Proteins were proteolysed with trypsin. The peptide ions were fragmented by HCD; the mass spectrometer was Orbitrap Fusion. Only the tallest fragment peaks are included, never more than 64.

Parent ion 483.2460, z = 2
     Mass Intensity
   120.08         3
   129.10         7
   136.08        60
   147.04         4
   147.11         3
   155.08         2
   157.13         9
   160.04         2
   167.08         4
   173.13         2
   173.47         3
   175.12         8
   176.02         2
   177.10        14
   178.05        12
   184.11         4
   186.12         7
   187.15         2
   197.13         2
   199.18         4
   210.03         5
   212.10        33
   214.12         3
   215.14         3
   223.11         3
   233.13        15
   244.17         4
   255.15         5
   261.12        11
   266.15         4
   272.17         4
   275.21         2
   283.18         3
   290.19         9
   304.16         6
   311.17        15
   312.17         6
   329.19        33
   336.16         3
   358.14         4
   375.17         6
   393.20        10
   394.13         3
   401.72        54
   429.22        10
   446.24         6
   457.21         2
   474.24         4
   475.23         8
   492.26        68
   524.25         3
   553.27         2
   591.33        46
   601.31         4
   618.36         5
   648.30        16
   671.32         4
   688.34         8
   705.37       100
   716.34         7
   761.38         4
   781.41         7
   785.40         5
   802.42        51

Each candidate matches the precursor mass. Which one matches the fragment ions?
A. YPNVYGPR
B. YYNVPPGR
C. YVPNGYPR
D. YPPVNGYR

Select A (YPNVYGPR). b and y ions matched to peaks: 11 for A, 4 for B, 6 for C and 5 for D.

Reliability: 99%
Labelled peaks: 136.08 immonium Y | 155.08 int(GP) | 175.12 y1 | 184.11 int(PN-28) | 186.12 int(NV-28) | 212.10 int(PN) | 214.12 int(NV) | 233.13 a2 | 255.15 y2-17 | 261.12 b2 | 272.17 y2 | 311.17 int(PNV) | 312.17 y3-17 | 329.19 y3 | 358.14 b3-17 | 375.17 b3 | 393.20 y7-17(2+) | 401.72 y7(2+) | 446.24 a4 | 457.21 b4-17 | 474.24 b4 | 475.23 y4-17 | 492.26 y4 | 591.33 y5 | 688.34 y6-17 | 705.37 y6 | 785.40 y7-17 | 802.42 y7